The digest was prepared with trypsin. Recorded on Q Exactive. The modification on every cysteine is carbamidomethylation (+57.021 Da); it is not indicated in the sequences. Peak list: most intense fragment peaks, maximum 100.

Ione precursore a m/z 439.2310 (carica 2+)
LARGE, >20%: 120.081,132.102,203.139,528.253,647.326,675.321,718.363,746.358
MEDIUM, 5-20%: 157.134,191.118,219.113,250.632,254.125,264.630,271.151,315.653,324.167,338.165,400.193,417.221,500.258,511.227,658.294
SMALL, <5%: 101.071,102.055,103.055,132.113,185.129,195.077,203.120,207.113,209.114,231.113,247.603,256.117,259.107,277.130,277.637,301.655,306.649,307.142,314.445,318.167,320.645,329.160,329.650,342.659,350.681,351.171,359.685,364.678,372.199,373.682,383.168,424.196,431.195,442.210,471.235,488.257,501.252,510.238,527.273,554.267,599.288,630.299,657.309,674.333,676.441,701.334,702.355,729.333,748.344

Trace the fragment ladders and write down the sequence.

Converting the precursor at m/z 439.2310 (2+) to neutral mass gives 876.447 Da.

b series read N-terminus first; origin at a proton (1.007):
b2 271.151: +270.144 = tentatively N + R, order unknown
b3 400.193: +129.042 = E
b4 528.253: +128.060 = Q
b5 675.321: +147.068 = F
b6 746.358: +71.037 = A
Whole peptide (MH+, less water) minus the last b ion: 113.09 = L/I

That gives [270.144]EQFAL; these steps do not settle the rest. Read L as L or I.

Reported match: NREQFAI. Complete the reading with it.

NR accounts for the 270.144 gap (calc. 270.144).
Its calculated mass is 876.445 Da, and the precursor gives 876.447.

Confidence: firm, 98%
Fragment assignments: 132.102 = y1; 203.139 = y2; 271.151 = b2; 400.193 = b3; 528.253 = b4; 264.630 = b4++; 675.321 = b5; 338.165 = b5++; 746.358 = b6; 373.682 = b6++; 185.129 = y2-H2O; 254.125 = b2-NH3; 383.168 = b3-NH3; 510.238 = b4-H2O; 511.227 = b4-NH3; 256.117 = b4-NH3++; 657.309 = b5-H2O; 658.294 = b5-NH3; 329.160 = b5-H2O++; 329.650 = b5-NH3++; 729.333 = b6-NH3; 364.678 = b6-H2O++; 372.199 = a3; 500.258 = a4; 647.326 = a5; 718.363 = a6; 191.118 = int. FA-CO; 219.113 = int. FA; 101.071 = imm. Q; 102.055 = imm. E; 120.081 = imm. F